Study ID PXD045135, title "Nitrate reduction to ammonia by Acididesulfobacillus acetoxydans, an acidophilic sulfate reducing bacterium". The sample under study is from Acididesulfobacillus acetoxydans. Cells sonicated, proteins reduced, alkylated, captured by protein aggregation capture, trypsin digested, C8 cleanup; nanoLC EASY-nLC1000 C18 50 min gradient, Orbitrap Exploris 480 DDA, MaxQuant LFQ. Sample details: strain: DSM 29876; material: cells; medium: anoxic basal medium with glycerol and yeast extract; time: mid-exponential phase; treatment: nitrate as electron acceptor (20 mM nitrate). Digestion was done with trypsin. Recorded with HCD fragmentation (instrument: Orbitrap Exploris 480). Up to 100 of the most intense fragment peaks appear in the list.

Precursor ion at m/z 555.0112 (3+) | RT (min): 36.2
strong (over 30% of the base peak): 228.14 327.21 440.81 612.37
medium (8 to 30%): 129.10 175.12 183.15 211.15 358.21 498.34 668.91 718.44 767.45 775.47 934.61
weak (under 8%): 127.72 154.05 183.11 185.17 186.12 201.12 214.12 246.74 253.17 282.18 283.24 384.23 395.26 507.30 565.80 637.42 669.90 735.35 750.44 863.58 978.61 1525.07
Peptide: LNVIPLFVPPLRER - 0.99
Modified residues: none | Error: +8.2 ppm | Intensity explained: 66% | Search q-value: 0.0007 | Protein: RNA polymerase sigma factor 54 interaction domain protein (DEACI_0392, A0A8S0Y1P5) | Species: Acididesulfobacillus acetoxydans | Observed mass: 1662.012 Da
Ions assigned:
mz,ion
175.12,y1
183.15,int. IP-CO
186.12,int. NV-CO
211.15,int. IP
214.12,int. NV
228.14,b2
327.21,b3
358.21,int. PLF
384.23,y6++
507.30,y8++
612.37,y10++
668.91,y11++
718.44,y12++
767.45,y6
775.47,y13++